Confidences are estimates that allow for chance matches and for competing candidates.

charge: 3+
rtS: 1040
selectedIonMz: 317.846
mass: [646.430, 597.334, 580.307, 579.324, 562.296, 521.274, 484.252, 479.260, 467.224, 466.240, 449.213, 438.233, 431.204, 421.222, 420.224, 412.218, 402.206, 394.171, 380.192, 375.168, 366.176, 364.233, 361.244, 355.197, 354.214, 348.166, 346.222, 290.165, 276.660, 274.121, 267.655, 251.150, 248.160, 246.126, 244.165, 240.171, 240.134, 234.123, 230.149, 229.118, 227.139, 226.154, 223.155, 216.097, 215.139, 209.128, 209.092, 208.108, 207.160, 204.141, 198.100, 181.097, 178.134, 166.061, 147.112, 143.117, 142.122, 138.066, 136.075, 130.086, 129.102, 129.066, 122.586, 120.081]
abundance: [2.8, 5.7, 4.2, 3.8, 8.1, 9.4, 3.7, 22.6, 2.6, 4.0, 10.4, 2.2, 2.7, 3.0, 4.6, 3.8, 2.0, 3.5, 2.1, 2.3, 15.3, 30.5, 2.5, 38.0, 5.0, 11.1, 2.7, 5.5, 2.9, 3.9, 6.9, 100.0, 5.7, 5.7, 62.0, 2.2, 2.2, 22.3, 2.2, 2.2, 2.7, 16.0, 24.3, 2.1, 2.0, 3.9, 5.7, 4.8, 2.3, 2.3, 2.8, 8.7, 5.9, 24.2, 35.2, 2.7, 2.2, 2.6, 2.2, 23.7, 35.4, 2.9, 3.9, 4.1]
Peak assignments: 147.112 (y_1 +K), 244.165 (y_2 +P), 122.586 (y_2 2+), 251.150 (b_2 +IH), 364.233 (b_3 +L), 479.260 (b_4 +D), 240.134 (b_4 2+), 580.307 (b_5 +T), 129.102 (y_1-H2O), 130.086 (y_1-NH3), 226.154 (y_2-H2O), 227.139 (y_2-NH3), 354.214 (y_3-H2O), 355.197 (y_3-NH3), 346.222 (b_3-H2O), 562.296 (b_5-H2O), 223.155 (a_2), 229.118 (internal LD), 366.176 (internal HLD), 467.224 (internal HLDT)
Rank 1: IHLDTQPK
Confidence in the match: confident, 99%
PTMs: none
Chemical formula: C42H70N12O13
Termini: one end was not made by the enzyme
Order taken from the database: I1-H2

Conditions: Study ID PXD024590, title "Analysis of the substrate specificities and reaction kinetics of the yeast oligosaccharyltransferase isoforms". Sample organism: Saccharomyces cerevisiae. The sample: strain: BY4742 derivative; material: purified oligosaccharyltransferase complex; genotype: OST3 complex only (ost6 deletion, OST3 overexpression, OST4-1D4 tag); extract: tryptic peptides, EndoH deglycosylated. Digested with trypsin. Instrument and fragmentation method: Q Exactive, HCD.